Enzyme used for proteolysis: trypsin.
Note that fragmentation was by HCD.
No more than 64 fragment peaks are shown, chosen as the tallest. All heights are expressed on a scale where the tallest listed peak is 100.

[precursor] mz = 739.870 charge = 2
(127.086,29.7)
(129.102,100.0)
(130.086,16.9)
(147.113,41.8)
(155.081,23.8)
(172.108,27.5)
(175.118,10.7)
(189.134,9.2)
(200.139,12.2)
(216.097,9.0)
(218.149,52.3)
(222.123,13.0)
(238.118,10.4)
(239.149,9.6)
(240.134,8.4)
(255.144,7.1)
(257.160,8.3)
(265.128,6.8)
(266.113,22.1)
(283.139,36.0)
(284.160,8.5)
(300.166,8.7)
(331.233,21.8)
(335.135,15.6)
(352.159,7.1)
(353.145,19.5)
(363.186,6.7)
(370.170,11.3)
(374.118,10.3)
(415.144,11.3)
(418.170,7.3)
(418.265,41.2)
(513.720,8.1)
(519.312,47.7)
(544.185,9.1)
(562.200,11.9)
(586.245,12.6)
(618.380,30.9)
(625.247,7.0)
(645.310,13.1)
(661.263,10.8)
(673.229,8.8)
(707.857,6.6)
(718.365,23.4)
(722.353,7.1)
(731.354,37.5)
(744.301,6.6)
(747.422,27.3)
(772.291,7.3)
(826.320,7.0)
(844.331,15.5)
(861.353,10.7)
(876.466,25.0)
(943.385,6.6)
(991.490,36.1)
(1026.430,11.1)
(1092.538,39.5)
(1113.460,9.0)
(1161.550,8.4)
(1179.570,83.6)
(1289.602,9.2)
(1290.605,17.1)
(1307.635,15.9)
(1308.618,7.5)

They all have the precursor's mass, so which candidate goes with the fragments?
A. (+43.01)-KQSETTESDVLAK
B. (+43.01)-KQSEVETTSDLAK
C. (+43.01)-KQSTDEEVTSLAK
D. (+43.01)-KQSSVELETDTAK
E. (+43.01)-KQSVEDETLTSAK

Option C, (+43.01)-KQSTDEEVTSLAK.

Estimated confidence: 99%
Marked peaks:
  129.102 y1-H2O
  1179.570 y11
  218.149 y2
  519.312 y5
  147.113 y1
  418.265 y4
  1092.538 y10
  731.354 p-NH3++
  991.490 y9
  283.139 b2-NH3
  618.380 y6
  172.108 b1
  747.422 y7
  876.466 y8
  331.233 y3
  1290.605 y12-NH3
  130.086 y1-NH3
  1307.635 y12
  844.331 b7-NH3
  645.310 y12-H2O++
  586.245 b5-NH3
  200.139 y2-H2O
  370.170 b3-NH3
  861.353 b7
  374.118 internal DEE
  216.097 internal QS
  300.166 b2
  1161.550 y11-H2O